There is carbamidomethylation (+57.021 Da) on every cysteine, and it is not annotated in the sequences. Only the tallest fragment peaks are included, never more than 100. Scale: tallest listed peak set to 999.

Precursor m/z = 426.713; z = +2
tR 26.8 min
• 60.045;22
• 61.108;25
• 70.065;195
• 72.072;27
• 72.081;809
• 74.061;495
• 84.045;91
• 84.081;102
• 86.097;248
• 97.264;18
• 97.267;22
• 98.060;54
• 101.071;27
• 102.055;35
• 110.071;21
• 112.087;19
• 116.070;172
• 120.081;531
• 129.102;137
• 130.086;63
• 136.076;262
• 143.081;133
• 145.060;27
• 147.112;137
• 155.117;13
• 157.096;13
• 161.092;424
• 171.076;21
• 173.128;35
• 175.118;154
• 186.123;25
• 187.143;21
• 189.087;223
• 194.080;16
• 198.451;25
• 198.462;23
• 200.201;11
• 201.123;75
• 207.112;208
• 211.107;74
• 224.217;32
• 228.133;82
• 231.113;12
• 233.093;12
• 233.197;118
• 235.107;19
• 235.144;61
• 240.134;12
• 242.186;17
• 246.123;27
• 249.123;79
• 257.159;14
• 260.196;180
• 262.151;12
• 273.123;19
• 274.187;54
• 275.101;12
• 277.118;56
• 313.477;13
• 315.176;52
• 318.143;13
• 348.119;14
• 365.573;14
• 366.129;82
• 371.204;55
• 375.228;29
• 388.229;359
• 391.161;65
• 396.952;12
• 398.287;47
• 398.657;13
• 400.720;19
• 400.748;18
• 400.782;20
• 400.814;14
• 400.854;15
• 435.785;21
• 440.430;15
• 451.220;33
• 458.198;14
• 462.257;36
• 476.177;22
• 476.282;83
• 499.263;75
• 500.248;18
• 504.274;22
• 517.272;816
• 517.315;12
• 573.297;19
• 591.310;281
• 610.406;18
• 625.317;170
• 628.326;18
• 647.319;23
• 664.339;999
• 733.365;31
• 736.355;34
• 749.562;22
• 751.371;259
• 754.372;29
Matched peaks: y1 175.12 | y2 274.19 | y3 388.23 | y4 517.27 | y5 664.34 | y6 751.37 | b2 189.09 | y2-17 257.16 | y3-17 371.20 | y4-18 499.26 | y4-17 500.25 | y5-17 647.32 | y6-18 733.37 | b2-18 171.08 | b3-18 318.14 | a1 74.06 | a2 161.09 | internal SF-28 207.11 | internal SF 235.11 | internal FE-28 249.12 | internal FE 277.12 | internal FEN 391.16 | imm(S) 60.05 | imm(V) 72.08 | imm(E-18) 84.05 | imm(E) 102.06 | imm(R-17) 112.09 | imm(F) 120.08
Suggested sequence: TSFENVR (0.99)
PTMs: none
Elemental formula: C36H57N11O13
Monoisotopic mass: 851.4137 Da
Matched intensity: 61%
Bonds covered: 6 of 6
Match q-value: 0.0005
Order not shown by the fragments: none

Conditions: Sampled organism(s): Schistosoma mansoni. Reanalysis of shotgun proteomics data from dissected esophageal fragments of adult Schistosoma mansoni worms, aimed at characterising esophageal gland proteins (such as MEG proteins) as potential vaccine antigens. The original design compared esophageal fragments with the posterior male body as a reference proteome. Conditions of this sample: material: esophageal fragment of adult worm; time: adult, 45 days after mouse infection. Digestion was done with trypsin. The mass spectrometer was Q Exactive HF.